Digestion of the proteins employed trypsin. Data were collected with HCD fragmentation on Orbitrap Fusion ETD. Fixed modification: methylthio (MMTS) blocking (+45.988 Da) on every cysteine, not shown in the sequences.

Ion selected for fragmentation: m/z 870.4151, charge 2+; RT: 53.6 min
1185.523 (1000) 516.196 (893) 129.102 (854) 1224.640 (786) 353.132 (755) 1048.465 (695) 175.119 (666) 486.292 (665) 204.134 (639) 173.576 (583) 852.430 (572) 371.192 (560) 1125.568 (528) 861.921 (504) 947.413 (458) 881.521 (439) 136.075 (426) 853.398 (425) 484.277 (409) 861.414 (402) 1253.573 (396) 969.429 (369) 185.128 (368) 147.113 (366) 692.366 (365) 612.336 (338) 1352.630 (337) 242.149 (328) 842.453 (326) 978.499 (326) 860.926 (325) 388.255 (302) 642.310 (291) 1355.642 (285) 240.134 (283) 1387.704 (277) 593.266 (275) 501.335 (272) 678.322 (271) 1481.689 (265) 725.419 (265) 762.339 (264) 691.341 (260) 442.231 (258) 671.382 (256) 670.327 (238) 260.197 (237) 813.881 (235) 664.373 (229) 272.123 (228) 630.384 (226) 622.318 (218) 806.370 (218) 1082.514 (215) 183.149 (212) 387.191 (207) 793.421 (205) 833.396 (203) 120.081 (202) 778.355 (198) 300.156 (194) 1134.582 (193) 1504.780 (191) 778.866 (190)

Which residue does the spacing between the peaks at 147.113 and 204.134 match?
Gap of 57.021 observed, consistent with residue mass 57.021 for glycine (G).

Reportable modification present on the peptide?
Modifications to report: none.

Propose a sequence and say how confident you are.
IAAEGIHTGQFVYCGK
Probability correct: 99%
Competing matches: none

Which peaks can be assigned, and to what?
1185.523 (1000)[y10] 516.196 (893)[y4] 129.102 (854)[y1-H2O] 1224.640 (786)[b12] 353.132 (755)[y3] 1048.465 (695)[y9] 175.119 (666)[?] 486.292 (665)[?] 204.134 (639)[y2] 173.576 (583)[?] 852.430 (572)[?] 371.192 (560)[internal AEGI] 1125.568 (528)[b11] 861.921 (504)[precursor-H2O++ isotope] 947.413 (458)[y8] 881.521 (439)[?] 136.075 (426)[imm. Y] 853.398 (425)[?] 484.277 (409)[?] 861.414 (402)[precursor-H2O++] 1253.573 (396)[?] 969.429 (369)[?] 185.128 (368)[b2] 147.113 (366)[y1] 692.366 (365)[b7] 612.336 (338)[?] 1352.630 (337)[?] 242.149 (328)[?] 842.453 (326)[?] 978.499 (326)[b10] 860.926 (325)[?] 388.255 (302)[?] 642.310 (291)[?] 1355.642 (285)[y12] 240.134 (283)[?] 1387.704 (277)[b13] 593.266 (275)[y10++] 501.335 (272)[?] 678.322 (271)[y12++] 1481.689 (265)[?] 725.419 (265)[?] 762.339 (264)[y6] 691.341 (260)[?] 442.231 (258)[b5] 671.382 (256)[?] 670.327 (238)[?] 260.197 (237)[?] 813.881 (235)[y15++] 664.373 (229)[?] 272.123 (228)[internal AAE] 630.384 (226)[?] 622.318 (218)[?] 806.370 (218)[?] 1082.514 (215)[?] 183.149 (212)[?] 387.191 (207)[?] 793.421 (205)[b8] 833.396 (203)[?] 120.081 (202)[imm. F] 778.355 (198)[y14++] 300.156 (194)[internal EGI] 1134.582 (193)[?] 1504.780 (191)[?] 778.866 (190)[?]

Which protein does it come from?
Large ribosomal subunit protein uL2 (Rpl8, P62918), residues 77 to 92 (other genes whose proteins hold it: 1).

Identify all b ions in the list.
b2, b5, b7, b8, b10, b11, b12 and b13.

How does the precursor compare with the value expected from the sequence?
Theoretical m/z = 870.4158, thus error = -0.8 ppm.

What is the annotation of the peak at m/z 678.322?
m/z 678.322 = y12++; the last 12 residues (GIHTGQFVYCGK), charge 2+.